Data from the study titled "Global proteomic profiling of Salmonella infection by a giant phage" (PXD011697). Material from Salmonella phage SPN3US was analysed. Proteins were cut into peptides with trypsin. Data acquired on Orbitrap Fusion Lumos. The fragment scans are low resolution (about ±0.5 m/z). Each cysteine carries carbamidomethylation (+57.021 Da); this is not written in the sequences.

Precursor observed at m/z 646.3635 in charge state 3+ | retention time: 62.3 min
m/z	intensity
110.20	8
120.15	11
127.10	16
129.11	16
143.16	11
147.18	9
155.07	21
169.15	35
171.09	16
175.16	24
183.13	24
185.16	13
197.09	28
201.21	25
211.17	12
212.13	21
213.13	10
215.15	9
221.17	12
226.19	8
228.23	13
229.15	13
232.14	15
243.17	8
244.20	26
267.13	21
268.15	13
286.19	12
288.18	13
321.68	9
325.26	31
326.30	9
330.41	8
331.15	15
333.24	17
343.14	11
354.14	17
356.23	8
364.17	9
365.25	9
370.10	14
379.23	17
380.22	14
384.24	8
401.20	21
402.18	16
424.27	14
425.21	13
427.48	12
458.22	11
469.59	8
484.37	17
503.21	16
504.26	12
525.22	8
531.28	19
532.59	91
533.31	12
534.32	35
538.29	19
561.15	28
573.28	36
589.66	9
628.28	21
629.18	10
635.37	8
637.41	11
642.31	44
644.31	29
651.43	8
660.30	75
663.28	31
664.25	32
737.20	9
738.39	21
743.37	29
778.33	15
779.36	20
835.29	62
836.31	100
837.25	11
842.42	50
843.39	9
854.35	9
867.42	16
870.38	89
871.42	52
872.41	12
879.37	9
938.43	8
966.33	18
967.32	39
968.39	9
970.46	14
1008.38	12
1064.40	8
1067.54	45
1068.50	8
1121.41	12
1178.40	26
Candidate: RTSLDSPLPVQVIEASPK
Reliability: more likely than not, 65%
Other candidates: RTSLDSPLPVQVLEASPK [less likely, 35%]
Measured neutral mass: 1936.069 Da
Annotated peaks for the first candidate:
* 147.18 = y1
* 244.20 = y2
* 331.15 = y3
* 402.18 = y4
* 531.28 = y5
* 644.31 = y6
* 743.37 = y7
* 871.42 = y8
* 970.46 = y9
* 1067.54 = y10
* 534.32 = y10²⁺
* 458.22 = b4
* 573.28 = b5
* 660.30 = b6
* 379.23 = b7²⁺
* 870.38 = b8
* 967.32 = b9
* 484.37 = b9²⁺
* 642.31 = b6-H2O
* 842.42 = a8
* 872.41 = y8 13C
* 968.39 = b9 13C
* 1068.50 = y10 13C